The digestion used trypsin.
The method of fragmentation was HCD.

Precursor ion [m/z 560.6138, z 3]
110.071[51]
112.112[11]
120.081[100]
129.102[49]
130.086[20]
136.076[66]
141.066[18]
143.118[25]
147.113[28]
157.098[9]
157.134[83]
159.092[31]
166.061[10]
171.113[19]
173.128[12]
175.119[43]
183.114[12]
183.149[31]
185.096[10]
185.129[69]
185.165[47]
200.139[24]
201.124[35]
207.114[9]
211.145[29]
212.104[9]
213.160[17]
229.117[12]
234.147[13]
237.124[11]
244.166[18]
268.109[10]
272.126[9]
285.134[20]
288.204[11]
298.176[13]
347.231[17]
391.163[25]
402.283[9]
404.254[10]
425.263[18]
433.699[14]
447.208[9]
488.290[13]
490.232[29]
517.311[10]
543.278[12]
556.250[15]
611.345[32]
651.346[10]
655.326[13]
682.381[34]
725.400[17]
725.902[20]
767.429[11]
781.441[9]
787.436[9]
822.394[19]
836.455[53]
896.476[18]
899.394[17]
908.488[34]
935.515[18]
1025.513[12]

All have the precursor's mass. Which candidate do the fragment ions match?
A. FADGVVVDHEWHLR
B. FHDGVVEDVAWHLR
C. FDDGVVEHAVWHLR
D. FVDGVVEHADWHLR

The answer is FHDGVVEDVAWHLR, option B. Matched b and y fragment ions: 6 for A, 12 for B, 6 for C and 4 for D.

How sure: 0.99
Interpreted peaks: imm(H) 110.071, imm(F) 120.081, imm(W) 159.092, y_1 175.119, int(DGV) 272.126, b_2 285.134, y_2 288.204, y_3 425.263, b_5 556.250, y_4 611.345, b_6 655.326, y_5 682.381, y_6 781.441, y_7 896.476, b_8 899.394, y_8 1025.513